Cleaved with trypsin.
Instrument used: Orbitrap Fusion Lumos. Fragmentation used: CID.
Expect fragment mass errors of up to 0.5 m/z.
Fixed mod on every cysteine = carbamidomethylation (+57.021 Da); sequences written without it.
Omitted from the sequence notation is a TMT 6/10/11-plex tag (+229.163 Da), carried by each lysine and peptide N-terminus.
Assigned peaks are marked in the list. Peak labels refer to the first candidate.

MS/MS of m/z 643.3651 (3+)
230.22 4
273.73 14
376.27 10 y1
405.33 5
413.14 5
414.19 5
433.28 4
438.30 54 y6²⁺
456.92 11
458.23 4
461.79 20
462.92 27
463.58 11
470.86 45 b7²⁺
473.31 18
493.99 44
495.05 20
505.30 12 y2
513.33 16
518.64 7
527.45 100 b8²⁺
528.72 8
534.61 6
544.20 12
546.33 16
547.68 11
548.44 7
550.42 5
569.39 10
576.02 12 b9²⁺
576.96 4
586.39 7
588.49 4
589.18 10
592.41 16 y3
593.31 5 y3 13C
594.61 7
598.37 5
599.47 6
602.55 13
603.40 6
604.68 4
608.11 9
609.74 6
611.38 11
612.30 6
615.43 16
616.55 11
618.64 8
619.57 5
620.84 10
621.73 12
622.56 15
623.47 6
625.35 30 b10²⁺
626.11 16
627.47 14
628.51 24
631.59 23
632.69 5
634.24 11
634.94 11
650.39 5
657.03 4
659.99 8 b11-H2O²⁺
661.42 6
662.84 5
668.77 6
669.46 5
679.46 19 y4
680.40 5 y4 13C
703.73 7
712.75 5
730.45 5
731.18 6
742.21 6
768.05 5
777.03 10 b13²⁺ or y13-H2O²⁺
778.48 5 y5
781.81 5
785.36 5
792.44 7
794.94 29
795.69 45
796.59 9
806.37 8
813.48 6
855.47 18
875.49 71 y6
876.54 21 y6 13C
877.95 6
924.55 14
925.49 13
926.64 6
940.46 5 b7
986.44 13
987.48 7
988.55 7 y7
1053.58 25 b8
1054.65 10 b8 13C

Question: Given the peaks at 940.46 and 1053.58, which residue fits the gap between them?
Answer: The step is 113.12; leucine or isoleucine (L/I) has residue mass 113.08 and matches it.

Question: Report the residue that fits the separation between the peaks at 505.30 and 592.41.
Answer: Observed 87.11, residue mass 87.03, matched to serine (S).

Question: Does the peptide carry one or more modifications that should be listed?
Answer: The answer is no.

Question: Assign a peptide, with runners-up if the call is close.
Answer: QHSSGTLLPVSSEK
Confidence: 0.99

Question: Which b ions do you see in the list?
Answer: b7, b8, b9 and b10.